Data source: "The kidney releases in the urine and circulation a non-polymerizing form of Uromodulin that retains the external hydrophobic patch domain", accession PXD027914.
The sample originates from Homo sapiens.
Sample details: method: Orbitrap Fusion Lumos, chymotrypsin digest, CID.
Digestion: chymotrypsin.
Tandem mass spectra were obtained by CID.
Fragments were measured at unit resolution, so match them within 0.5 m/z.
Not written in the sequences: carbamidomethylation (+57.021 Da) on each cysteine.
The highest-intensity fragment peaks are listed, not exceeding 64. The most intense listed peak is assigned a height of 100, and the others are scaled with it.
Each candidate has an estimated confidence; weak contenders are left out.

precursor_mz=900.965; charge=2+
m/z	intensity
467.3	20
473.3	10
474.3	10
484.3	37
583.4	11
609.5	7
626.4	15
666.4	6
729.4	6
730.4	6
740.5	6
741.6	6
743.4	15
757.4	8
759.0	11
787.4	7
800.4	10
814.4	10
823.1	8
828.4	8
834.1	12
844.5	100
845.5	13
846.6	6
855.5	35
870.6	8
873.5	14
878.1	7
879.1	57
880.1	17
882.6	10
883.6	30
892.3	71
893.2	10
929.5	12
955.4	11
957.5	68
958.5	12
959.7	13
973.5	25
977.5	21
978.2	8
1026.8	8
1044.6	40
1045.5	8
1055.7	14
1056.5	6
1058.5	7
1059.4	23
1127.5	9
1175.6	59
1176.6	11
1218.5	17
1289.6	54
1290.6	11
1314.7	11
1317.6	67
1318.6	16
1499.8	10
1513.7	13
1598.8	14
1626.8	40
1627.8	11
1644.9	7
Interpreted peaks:
- 467.3: y4-NH3+
- 484.3: y4+
- 583.4: y5+
- 626.4: b7+
- 666.4: y11++
- 729.4: a8+
- 740.5: b8-NH3+
- 743.4: y6+
- 757.4: b8+
- 759.0: y14++
- 800.4: a9+
- 823.1: y15++
- 828.4: b9+
- 844.5: y7+
- 845.5: y7+ iso1
- 892.3: prec-H2O++
- 929.5: a10+
- 955.4: y8-H2O+
- 957.5: b10+
- 958.5: b10+ iso1
- 973.5: y8+
- 1044.6: y9+
- 1045.5: y9+ iso1
- 1058.5: b11+
- 1175.6: y10+
- 1176.6: y10+ iso1
- 1218.5: b12+
- 1314.7: y11-NH3+
- 1317.6: b13+
- 1318.6: b13+ iso1
- 1499.8: y14-NH3+
- 1513.7: b15+
- 1598.8: a16+
- 1626.8: b16+
- 1644.9: y15+
Plausible peptides:
1. VGQGGARMAETCVPVLR (secure, 99%)
Modifications: only the fixed ones | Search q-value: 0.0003 | From protein: Uromodulin (UMOD, P07911) | Cleavage: one end was not made by the enzyme